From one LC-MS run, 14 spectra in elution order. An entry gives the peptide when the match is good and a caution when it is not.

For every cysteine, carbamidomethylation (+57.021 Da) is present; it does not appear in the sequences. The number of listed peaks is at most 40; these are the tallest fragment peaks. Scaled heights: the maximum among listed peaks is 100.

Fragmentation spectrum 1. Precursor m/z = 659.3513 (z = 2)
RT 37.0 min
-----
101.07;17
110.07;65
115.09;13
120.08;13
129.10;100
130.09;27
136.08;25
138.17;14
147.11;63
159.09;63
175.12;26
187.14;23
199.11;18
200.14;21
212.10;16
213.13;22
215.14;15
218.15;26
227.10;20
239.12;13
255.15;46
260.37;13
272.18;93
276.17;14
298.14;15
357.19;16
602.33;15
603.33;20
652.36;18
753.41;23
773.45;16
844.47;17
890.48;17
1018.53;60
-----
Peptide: WLGAHTGYTLAK
Posterior probability: 99%
Mass error: +0.2 ppm
Matched intensity: 66%
Order not shown by the fragments: W1-L2, G7-L10
Matched peaks: 110.07: immonium H, 129.10: y(1)-H2O+, 130.09: y(1)-NH3+, 136.08: immonium Y, 147.11: y(1)+, 159.09: immonium W, 187.14: internal TL-CO, 215.14: internal TL, 218.15: y(2)+, 239.12: internal HT, 272.18: a(2)+, 357.19: b(3)+, 652.36: y(6)+, 753.41: y(7)+, 890.48: y(8)+, 1018.53: y(10)+

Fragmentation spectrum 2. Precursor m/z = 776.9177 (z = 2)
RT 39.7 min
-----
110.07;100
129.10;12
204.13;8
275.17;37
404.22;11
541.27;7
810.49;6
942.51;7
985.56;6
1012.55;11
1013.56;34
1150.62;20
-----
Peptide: RGQLIEIMAHEAGK
Posterior probability: 90%
Mass error: +1.1 ppm
Matched intensity: 74%
Order not shown by the fragments: R1-I7, M8-A9, G13-K14
Matched peaks: 110.07: immonium H, 129.10: y(1)-H2O+, 204.13: y(2)+, 275.17: y(3)+, 404.22: y(4)+, 541.27: y(5)+, 810.49: b(7)+, 1012.55: b(9)+

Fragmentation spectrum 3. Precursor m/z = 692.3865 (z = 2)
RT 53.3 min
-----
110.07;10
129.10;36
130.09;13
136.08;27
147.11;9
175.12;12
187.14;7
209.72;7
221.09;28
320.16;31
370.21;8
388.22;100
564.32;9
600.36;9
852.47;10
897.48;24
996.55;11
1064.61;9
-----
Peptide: YGVLVDHLVPGSK
Posterior probability: 99%
Mass error: +1.9 ppm
Matched intensity: 87%
Order not shown by the fragments: Y1-G2, L4-H7, P10-S12
Matched peaks: 110.07: immonium H, 129.10: y(1)-H2O+, 130.09: y(1)-NH3+, 136.08: immonium Y, 147.11: y(1)+, 221.09: b(2)+, 320.16: b(3)+, 370.21: y(4)-H2O+, 388.22: y(4)+, 600.36: y(6)+, 897.48: b(8)+, 996.55: b(9)+, 1064.61: y(10)+

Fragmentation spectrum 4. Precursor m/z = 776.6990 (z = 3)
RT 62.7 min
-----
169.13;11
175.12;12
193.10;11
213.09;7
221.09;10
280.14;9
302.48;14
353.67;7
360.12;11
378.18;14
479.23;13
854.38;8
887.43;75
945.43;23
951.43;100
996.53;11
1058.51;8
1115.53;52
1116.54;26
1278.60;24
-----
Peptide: LGHTFACTGLGYVPDM[+15.9949]ITCAK
Posterior probability: 90%
Mass error: +0.1 ppm
Matched intensity: 80%
Order not shown by the fragments: L1-G9, D15-I17, C19-K21
Matched peaks: 193.10: internal GY-CO, 213.09: internal PD, 221.09: internal GY, 360.12: internal PDM[+15.9949], 378.18: y(3)+, 479.23: y(4)+, 854.38: y(7)+, 887.43: y(8)-CH4SO+, 945.43: b(9)+, 951.43: y(8)+, 1058.51: b(10)+, 1115.53: b(11)+, 1278.60: b(12)+

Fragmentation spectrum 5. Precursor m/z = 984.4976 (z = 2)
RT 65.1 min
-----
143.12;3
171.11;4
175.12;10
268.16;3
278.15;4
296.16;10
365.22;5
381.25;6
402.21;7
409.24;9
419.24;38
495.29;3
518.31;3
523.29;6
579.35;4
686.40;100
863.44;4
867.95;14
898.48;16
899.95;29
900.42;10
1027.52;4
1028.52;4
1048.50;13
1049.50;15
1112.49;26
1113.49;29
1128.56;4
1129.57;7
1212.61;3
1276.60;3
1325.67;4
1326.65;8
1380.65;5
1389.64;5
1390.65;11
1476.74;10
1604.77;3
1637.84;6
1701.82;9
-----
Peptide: VAPPTINM[+15.9949]TEPDPAVPFR
Posterior probability: 99%
Mass error: -0.8 ppm
Matched intensity: 52%
Order not shown by the fragments: V1-A2, T5-I6, N7-M8, P11-D12, P13-A14, P16-F17
Matched peaks: 143.12: a(2)+, 171.11: b(2)+, 175.12: y(1)+, 268.16: b(3)+, 278.15: internal PPT-H2O, 296.16: internal PPT, 365.22: b(4)+, 402.21: y(3)-NH3+, 409.24: internal PPTI, 419.24: y(3)+, 518.31: y(4)+, 523.29: internal PPTIN, 579.35: b(6)+, 686.40: y(6)+, 898.48: y(8)+, 1027.52: y(9)+, 1028.52: y(9)+ M+1, 1128.56: y(10)+, 1389.64: y(12)+

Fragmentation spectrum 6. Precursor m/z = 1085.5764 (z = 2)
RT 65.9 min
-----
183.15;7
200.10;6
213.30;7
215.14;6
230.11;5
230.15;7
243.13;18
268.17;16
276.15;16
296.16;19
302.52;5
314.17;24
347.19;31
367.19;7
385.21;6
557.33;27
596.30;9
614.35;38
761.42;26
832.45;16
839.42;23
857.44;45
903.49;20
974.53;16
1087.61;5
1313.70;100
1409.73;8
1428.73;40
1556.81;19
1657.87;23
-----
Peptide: ELAAQTKDPELAAAFGPIAEK
Posterior probability: 99%
Mass error: +3.0 ppm
Matched intensity: 97%
Order not shown by the fragments: E1-L2, T6-K7, P9-E10, P17-I18, E20-K21
Matched peaks: 200.10: internal AQ, 215.14: a(2)+, 230.11: internal QT, 230.15: internal TK, 243.13: b(2)+, 268.17: internal GPI, 276.15: y(2)+, 296.16: b(3)-H2O+, 314.17: b(3)+, 347.19: y(3)+, 367.19: b(4)-H2O+, 385.21: b(4)+, 557.33: y(5)+, 596.30: b(6)-H2O+, 614.35: y(6)+, 761.42: y(7)+, 832.45: y(8)+, 839.42: b(8)-H2O+, 857.44: b(8)+, 903.49: y(9)+, 974.53: y(10)+, 1087.61: y(11)+, 1313.70: y(13)+, 1409.73: b(14)+, 1428.73: y(14)+, 1556.81: b(15)+, 1657.87: y(16)+

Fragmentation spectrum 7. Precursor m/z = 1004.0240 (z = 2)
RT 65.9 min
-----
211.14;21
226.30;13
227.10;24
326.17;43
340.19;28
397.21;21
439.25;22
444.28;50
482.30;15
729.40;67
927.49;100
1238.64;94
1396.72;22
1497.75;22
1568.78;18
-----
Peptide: LPEVATGTPVDPTPGMPTVK
Posterior probability: 90%
Mass error: -3.0 ppm
Matched intensity: 91%
Order not shown by the fragments: L1-P2, G7-T8, P9-D11, P12-T13, P14-M16, P17-K20
Matched peaks: 211.14: b(2)+, 227.10: internal PE, 326.17: internal PEV, 340.19: b(3)+, 439.25: b(4)+, 444.28: y(4)+, 729.40: y(7)+, 927.49: y(9)+, 1238.64: y(12)+, 1396.72: y(14)+, 1497.75: y(15)+, 1568.78: y(16)+

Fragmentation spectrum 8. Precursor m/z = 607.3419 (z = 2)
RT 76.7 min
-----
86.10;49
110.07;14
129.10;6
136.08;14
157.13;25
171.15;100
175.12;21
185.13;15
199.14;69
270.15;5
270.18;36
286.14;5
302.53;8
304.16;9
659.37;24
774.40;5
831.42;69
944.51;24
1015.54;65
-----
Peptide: VVAIGDLLEER
Posterior probability: 99%
Mass error: -1.8 ppm
Matched intensity: 92%
Order not shown by the fragments: L7-E9
Matched peaks: 86.10: immonium L/I, 157.13: internal AI-CO, 171.15: a(2)+, 175.12: y(1)+, 185.13: internal AI, 199.14: b(2)+, 270.18: b(3)+, 286.14: internal IGD, 304.16: y(2)+, 659.37: y(5)+, 774.40: y(6)+, 831.42: y(7)+, 944.51: y(8)+, 1015.54: y(9)+

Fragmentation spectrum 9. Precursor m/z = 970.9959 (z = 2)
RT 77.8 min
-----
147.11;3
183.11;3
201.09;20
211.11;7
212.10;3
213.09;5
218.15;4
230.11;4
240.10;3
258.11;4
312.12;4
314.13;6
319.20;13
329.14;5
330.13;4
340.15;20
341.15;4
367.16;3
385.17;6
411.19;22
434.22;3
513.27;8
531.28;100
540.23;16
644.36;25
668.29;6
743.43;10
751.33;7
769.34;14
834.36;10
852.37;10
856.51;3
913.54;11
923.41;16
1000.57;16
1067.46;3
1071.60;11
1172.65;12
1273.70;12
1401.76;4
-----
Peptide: [-17.0265]-QVEAEQTTASGLVIPDTAK
Posterior probability: 99%
Mass error: +1.7 ppm
Matched intensity: 96%
Order not shown by the fragments: Q1-V2
Matched peaks: 147.11: y(1)+, 183.11: a(2)+, 201.09: internal EA, 211.11: b(2)+, 212.10: internal QT-H2O, 213.09: internal PD, 218.15: y(2)+, 230.11: internal QT, 240.10: internal EQ-H2O, 258.11: internal EQ, 312.12: internal EAE-H2O, 314.13: internal PDT, 319.20: y(3)+, 329.14: internal AEQ, 330.13: internal EAE, 340.15: b(3)+, 385.17: internal PDTA, 411.19: b(4)+, 434.22: y(4)+, 513.27: y(5)-H2O+, 531.28: y(5)+, 540.23: b(5)+, 644.36: y(6)+, 668.29: b(6)+, 743.43: y(7)+, 751.33: b(7)-H2O+, 769.34: b(7)+, 852.37: b(8)-H2O+, 856.51: y(8)+, 913.54: y(9)+, 923.41: b(9)-H2O+, 1000.57: y(10)+, 1067.46: b(11)-H2O+, 1071.60: y(11)+, 1172.65: y(12)+, 1273.70: y(13)+, 1401.76: y(14)+

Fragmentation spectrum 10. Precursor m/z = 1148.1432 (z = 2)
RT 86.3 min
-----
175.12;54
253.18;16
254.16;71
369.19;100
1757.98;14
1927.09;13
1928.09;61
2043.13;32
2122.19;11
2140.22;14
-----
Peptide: RPDAVLGLATGSTPLPVYQALR
Posterior probability: 60%
Next best: other - 40%
Matched peaks: 175.12: y(1)+, 254.16: b(2)+, 369.19: b(3)+, 1927.09: y(19)+, 2122.19: y(21)-NH3+

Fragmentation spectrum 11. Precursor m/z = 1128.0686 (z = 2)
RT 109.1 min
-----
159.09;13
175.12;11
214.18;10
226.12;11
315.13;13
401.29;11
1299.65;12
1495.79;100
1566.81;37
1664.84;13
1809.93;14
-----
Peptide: SSASIGWAPVSVVGYDYDLLR
Posterior probability: 90%
Mass error: -1.9 ppm
Matched intensity: 40%
Order not shown by the fragments: S1-W7, A8-V10, S11-D18
Matched peaks: 159.09: immonium W, 175.12: y(1)+, 315.13: b(4)-H2O+, 401.29: y(3)+, 1299.65: y(11)+, 1566.81: y(14)+

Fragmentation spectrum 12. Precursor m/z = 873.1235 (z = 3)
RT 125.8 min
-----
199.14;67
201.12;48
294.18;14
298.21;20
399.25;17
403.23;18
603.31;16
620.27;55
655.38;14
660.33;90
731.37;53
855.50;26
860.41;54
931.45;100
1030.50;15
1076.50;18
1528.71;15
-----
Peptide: VVVTPPVYPPFYDLVAEAGAEVER
Posterior probability: 90%
Mass error: +0.4 ppm
Matched intensity: 93%
Order not shown by the fragments: P5-Y8, P9-L14, A20-E21, V22-R24
Matched peaks: 199.14: b(2)+, 201.12: internal VT, 294.18: internal PPV, 298.21: b(3)+, 399.25: b(4)+, 403.23: y(3)+, 603.31: y(5)+, 620.27: internal PPFYD, 660.33: y(6)+, 731.37: y(7)+, 855.50: b(8)+, 860.41: y(8)+, 931.45: y(9)+, 1030.50: y(10)+

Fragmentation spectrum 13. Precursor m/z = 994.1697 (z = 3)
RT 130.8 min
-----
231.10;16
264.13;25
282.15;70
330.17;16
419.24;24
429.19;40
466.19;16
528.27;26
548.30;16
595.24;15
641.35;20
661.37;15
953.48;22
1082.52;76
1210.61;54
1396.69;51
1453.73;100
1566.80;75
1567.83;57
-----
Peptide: DSPTTEVLLEESILGWKEYELELMR
Posterior probability: 90%
Mass error: +2.9 ppm
Matched intensity: 70%
Order not shown by the fragments: D1-I13, Y19-E20, L23-R25
Matched peaks: 231.10: internal TE, 330.17: internal TEV, 419.24: y(3)+, 528.27: internal PTTEV, 548.30: y(4)+, 641.35: internal PTTEVL, 661.37: y(5)+, 953.48: y(7)+, 1082.52: y(8)+, 1210.61: y(9)+, 1396.69: y(10)+, 1453.73: y(11)+, 1566.80: y(12)+

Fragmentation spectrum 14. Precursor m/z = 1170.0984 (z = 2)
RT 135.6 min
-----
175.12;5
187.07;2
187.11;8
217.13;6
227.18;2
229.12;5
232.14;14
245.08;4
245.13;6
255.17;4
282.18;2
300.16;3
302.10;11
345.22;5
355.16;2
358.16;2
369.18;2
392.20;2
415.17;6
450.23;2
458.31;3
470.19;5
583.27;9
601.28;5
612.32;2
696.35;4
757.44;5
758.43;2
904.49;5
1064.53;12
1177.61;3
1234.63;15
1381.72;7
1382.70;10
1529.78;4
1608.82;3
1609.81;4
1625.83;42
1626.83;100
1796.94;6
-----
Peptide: SVLDEGLPFFGICFGNQLLGR
Posterior probability: 95%
Mass error: +1.8 ppm
Matched intensity: 57%
Order not shown by the fragments: S1-V2, L3-G6, P8-F9, G15-Q17
Matched peaks: 175.12: y(1)+, 187.07: internal EG, 187.11: b(2)+, 217.13: internal PF-CO, 227.18: internal LL, 229.12: internal LD, 232.14: y(2)+, 245.08: internal DE, 245.13: internal PF, 282.18: b(3)-H2O+, 300.16: internal EGL, 302.10: internal DEG, 345.22: y(3)+, 358.16: internal LDE, 392.20: internal PFF, 458.31: y(4)+, 583.27: b(6)-H2O+, 601.28: b(6)+, 696.35: b(7)-H2O+, 757.44: y(7)+, 904.49: y(8)+, 1064.53: y(9)+, 1177.61: y(10)+, 1234.63: y(11)+, 1381.72: y(12)+, 1608.82: y(14)-NH3+, 1609.81: y(14)-NH3+ M+1, 1625.83: y(14)+

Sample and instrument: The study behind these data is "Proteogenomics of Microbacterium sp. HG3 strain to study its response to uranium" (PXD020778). The sample material stems from Microbacterium sp. Recorded for this sample: strain: HG3. Digestion enzyme: trypsin. Instrument of acquisition: Q Exactive HF.